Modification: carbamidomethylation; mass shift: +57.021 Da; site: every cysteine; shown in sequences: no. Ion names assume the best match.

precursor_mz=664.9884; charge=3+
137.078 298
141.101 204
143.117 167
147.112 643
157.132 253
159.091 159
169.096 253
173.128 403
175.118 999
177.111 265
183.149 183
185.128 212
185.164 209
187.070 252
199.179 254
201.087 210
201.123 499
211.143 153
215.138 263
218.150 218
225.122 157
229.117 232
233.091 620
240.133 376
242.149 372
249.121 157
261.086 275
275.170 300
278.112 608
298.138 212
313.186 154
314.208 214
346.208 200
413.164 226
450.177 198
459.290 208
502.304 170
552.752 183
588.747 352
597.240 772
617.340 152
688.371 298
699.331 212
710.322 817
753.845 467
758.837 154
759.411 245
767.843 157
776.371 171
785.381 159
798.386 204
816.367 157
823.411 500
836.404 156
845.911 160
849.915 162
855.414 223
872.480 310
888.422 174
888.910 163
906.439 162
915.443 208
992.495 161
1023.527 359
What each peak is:
m/z 147.112: y1
m/z 278.112: b2
m/z 201.123: y2-NH3
m/z 242.149: internal LAG
m/z 275.170: y3
m/z 261.086: b2-NH3
m/z 218.150: y2
m/z 314.208: internal SLL
m/z 459.290: y5
m/z 915.443: y18^2
m/z 346.208: y4
m/z 776.371: y16-NH3^2
m/z 906.439: y18-H2O^2
m/z 849.915: y17-NH3^2
m/z 313.186: internal LAGA
Rank 1: YNFESLLVGDGTSILAGAK plus a calcium ion in place of two protons (+37.947 Da), site not determined
Confidence: low

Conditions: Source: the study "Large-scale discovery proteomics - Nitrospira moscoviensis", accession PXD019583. Sample source (organism): Nitrospira moscoviensis. Conditions of this sample: run type: fraction series; strain: M-1; genome: NZ_CP011801.1; material: cells; medium: NOB mineral salts medium with nitrite; setting: membrane bioreactor, steady state; extract: soluble protein fraction, high pH reversed-phase fractionated; fraction: high pH fraction 6. The protein sample was treated with trypsin for digestion. The peptides were measured on Q Exactive.